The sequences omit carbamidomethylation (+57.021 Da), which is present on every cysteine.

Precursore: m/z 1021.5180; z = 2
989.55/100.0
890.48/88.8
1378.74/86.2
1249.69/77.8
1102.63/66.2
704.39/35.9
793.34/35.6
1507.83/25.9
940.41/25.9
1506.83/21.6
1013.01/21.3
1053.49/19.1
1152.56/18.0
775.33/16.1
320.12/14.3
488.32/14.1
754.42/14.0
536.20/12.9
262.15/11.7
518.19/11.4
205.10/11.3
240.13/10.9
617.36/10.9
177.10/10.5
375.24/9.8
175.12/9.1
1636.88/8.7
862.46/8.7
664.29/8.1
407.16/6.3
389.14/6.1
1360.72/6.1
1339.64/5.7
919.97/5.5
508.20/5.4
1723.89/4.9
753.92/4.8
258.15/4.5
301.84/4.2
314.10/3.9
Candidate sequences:
* GFDSEKEFIVWSEIISR | 99%
Modifications: none | Formula: C94H140N22O29 | Calculated monoisotopic mass: 2041.0157 Da | Error: +2.8 ppm | Share of listed intensity explained: 94% | Bond coverage: 15 of 16 | Protein match: Aminopeptidase (SMACR_00380, A0A8S8ZP02) | Taxon: Sordaria macrospora
Interpreted peaks: {"175.12": "y(1)", "177.10": "a(2)", "205.10": "b(2)", "240.13": "int. EK-H2O", "258.15": "int. EK", "262.15": "y(2)", "320.12": "b(3)", "375.24": "y(3)", "389.14": "b(4)-H2O", "407.16": "b(4)", "488.32": "y(4)", "508.20": "a(5)", "518.19": "b(5)-H2O", "536.20": "b(5)", "617.36": "y(5)", "664.29": "b(6)", "704.39": "y(6)", "753.92": "y(12)++", "775.33": "b(7)-H2O", "793.34": "b(7)", "890.48": "y(7)", "940.41": "b(8)", "989.55": "y(8)", "1013.01": "precursor-NH3++", "1053.49": "b(9)", "1102.63": "y(9)", "1152.56": "b(10)", "1249.69": "y(10)", "1360.72": "y(11)-H2O", "1378.74": "y(11)", "1506.83": "y(12)", "1507.83": "y(12) M+1"}

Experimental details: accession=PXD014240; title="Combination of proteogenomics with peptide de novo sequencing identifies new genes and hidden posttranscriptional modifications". The sample is from Sordaria macrospora. Recorded for this sample: strain: R19027 (wild type); genotype: wild type; genome: PRJNA391581; material: mycelium; time: 7 days; medium: BMM liquid medium; method: trypsin digestion, pH 8. Digestion of the proteins employed trypsin.